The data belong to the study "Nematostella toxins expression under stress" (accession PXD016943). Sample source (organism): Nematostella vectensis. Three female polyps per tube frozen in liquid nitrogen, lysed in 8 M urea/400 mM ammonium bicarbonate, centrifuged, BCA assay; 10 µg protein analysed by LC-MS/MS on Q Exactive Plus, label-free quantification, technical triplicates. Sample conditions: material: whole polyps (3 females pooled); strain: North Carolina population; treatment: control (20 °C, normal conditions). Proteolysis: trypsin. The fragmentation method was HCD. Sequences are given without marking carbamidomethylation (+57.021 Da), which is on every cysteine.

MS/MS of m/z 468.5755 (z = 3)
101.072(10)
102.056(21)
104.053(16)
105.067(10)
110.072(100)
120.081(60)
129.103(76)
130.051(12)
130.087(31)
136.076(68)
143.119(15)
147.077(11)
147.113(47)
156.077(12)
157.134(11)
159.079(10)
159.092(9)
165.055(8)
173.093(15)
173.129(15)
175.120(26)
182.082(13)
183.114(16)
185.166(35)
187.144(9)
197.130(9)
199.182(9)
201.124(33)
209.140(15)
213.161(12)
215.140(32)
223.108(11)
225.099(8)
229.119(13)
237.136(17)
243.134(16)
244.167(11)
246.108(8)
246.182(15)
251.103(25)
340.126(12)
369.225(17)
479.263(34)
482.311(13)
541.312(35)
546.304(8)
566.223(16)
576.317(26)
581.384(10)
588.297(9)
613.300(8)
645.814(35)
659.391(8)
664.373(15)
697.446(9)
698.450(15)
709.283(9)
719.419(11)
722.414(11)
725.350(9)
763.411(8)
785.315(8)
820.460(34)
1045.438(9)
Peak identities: 104.053 = imm(M), 110.072 = imm(H), 129.103 = y1-H2O, 130.087 = y1-NH3, 136.076 = imm(Y), 147.113 = y1, 201.124 = a2, 229.119 = b2, 246.182 = y2, 479.263 = y9++, 588.297 = y11++, 645.814 = y12++, 664.373 = y6, 820.460 = y8
Proposed peptide: IDSMHGVTGPYVK
Match probability: 0.99
Formula: C62H98N16O19S; Precursor mass error: +9.4 ppm; Explained intensity: 42%; Bond coverage: 7 of 12; Protein: phosphoglucomutase (alpha-D-glucose-1,6-bisphosphate-dependent) (NEMVEDRAFT_v1g235307, A7SDH5); Residues the ladder does not order: S3-M4, G6-V7, T8-Y11